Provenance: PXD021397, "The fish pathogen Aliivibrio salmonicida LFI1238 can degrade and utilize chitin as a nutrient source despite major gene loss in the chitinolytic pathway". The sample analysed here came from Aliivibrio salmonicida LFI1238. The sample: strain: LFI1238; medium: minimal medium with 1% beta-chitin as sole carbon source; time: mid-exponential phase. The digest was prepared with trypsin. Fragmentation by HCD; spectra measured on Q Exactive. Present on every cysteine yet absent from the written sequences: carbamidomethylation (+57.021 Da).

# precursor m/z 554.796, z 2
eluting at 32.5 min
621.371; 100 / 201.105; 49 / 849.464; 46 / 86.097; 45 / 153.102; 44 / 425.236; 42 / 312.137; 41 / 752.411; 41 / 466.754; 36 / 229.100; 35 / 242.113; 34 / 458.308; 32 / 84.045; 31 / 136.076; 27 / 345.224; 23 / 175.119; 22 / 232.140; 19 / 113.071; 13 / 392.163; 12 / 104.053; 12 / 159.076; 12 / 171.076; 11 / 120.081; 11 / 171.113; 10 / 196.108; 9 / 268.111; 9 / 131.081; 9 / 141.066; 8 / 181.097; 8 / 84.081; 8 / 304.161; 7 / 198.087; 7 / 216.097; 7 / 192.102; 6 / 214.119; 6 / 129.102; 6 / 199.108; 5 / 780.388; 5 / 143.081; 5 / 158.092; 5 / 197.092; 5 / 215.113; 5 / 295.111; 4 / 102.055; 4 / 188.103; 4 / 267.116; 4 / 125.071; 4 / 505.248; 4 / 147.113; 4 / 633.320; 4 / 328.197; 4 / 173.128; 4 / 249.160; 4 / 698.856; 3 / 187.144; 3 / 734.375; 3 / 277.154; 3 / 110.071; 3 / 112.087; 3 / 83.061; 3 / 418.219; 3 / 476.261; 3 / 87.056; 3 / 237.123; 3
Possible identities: {"ASTPMYLLGR": "99%"}
Modified residues: none
Chemical formula: C49H81N13O14S
Calculated monoisotopic mass: 1107.5747 Da
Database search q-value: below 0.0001
Observed mass: 1107.577 Da
Stretches of unproven order: A1-S2
Identified fragments: 175.12: y1, 232.14: y2, 345.22: y3, 458.31: y4, 621.37: y5, 752.41: y6, 849.46: y7, 425.24: y7++, 159.08: b2, 158.09: y1-NH3, 215.11: y2-NH3, 328.20: y3-NH3, 466.75: y8-H2O++, 141.07: b2-H2O, 242.11: b3-H2O, 131.08: a2, 171.11: int LG, 181.10: int TP-H2O, 199.11: int TP, 201.11: int PM-CO, 229.10: int PM, 249.16: int YL-CO, 267.12: int MY-CO, 277.15: int YL, 295.11: int MY, 392.16: int PMY, 505.25: int PMYL, 86.10: L/I immonium, 104.05: M immonium, 112.09: R-NH3 immonium, 136.08: Y immonium